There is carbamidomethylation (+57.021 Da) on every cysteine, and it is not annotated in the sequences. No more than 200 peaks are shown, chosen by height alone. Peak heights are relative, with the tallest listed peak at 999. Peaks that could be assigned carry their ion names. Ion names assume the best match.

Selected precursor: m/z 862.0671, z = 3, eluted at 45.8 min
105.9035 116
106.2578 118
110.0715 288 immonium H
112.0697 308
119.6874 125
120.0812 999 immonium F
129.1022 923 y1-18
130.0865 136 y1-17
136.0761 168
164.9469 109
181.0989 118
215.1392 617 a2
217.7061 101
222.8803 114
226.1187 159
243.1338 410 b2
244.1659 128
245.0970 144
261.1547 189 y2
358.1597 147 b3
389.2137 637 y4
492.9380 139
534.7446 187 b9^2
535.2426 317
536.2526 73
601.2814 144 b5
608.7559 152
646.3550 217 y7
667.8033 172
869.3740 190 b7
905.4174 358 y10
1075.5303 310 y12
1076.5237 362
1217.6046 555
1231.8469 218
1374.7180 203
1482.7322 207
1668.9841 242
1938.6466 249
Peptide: LEDKDMHQAM(ox)FFGLGSDGTVGANK [0.90]
Modified residues: oxidation on M10; Elemental formula: C110H170N30O38S2; Theoretical neutral mass: 2583.1734 Da; Matched intensity: 56%; Backbone bonds with an ion: 10 of 23; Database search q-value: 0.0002; Measured neutral mass: 2583.179 Da; Stretches of unproven order: L1-E2, K4-D5, M6-H7, Q8-A9, M10-F12, G13-L14, G15-D17, G18-V20, G21-A22, N23-K24

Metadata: Sample conditions: organism: Treponema pedis; material: cell pellet. Digestion protease: trypsin. Instrument: Q Exactive.